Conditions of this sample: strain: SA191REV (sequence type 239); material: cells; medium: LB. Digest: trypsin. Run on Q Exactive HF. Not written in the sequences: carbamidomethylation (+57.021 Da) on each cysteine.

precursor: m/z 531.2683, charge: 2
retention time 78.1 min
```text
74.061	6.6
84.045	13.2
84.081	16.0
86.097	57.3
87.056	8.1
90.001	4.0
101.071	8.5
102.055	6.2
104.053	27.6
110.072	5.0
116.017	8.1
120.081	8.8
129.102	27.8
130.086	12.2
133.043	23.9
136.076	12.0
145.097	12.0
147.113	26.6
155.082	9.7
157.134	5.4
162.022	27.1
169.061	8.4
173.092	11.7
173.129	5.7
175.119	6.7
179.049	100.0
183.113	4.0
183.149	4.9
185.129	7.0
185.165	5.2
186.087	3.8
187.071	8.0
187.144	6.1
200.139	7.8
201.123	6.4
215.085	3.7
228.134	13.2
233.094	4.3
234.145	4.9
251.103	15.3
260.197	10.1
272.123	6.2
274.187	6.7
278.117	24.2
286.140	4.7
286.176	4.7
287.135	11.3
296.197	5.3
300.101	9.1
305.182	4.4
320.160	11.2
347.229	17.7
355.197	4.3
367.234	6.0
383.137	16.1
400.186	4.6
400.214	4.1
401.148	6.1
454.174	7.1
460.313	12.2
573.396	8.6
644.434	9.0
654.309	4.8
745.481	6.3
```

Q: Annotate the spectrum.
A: y1 +C (179.049), y2 +V (278.117), b2 +TA (173.092), b3 +N (287.135), b2-H2O (155.082), b7-NH3 (654.309), a1 (74.061), a2 (145.097), GDV internal (272.123), IGD internal (286.140), immonium L/I (86.097), immonium N (87.056), immonium C(cam) (133.043)

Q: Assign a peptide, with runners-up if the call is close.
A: TANIGDVIVC
Probability: 0.99

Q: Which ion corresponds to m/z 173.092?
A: Ion: b2. m/z: 173.092. Corresponds to the first 2 residues (TA), charge 1+.

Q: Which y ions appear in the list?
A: y1 and y2.

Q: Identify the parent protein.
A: Large ribosomal subunit protein uL14 (rplN, Q99S31), residues 32 to 41.

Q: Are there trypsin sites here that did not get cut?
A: It has none.